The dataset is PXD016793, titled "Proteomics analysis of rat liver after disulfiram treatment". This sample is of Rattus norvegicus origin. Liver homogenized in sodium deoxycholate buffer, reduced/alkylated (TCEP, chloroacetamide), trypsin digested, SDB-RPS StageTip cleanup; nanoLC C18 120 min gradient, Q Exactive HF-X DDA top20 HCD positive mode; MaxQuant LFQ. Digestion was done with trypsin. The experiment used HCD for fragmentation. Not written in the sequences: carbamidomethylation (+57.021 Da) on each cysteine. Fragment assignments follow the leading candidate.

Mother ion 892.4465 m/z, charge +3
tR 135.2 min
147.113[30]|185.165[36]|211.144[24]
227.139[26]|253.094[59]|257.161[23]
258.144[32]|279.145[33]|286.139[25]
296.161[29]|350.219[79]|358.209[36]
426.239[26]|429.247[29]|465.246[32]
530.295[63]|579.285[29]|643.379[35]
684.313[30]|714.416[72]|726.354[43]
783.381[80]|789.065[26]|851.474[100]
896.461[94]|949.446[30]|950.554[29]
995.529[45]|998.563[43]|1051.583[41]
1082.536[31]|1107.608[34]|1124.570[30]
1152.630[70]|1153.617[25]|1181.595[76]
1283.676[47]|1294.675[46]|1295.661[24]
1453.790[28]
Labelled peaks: y1 +K = 147.113; b3 +VIH = 350.219; b4 +D = 465.246; b5 +N = 579.285; b6 +F = 726.354; b7 +G = 783.381; b8 +I = 896.461; y2-H2O = 257.161; y2-NH3 = 258.144; y3-H2O = 358.209; a2 = 185.165
ID: VIHDNFGIM[Oxidation]EGLM[Oxidation]TTVHAVTTTQK - probable, 90%
Mods: oxidation on M9 and oxidation on M13
Chemical formula: C115H187N31O38S2
Calculated monoisotopic mass: 2674.3095 Da
Error: +3.1 ppm
Explained intensity: 31%
Cleavages seen: 7 of 23
Precursor neutral mass: 2674.318 Da
Stretches of unproven order: V1-H3, M9-Q23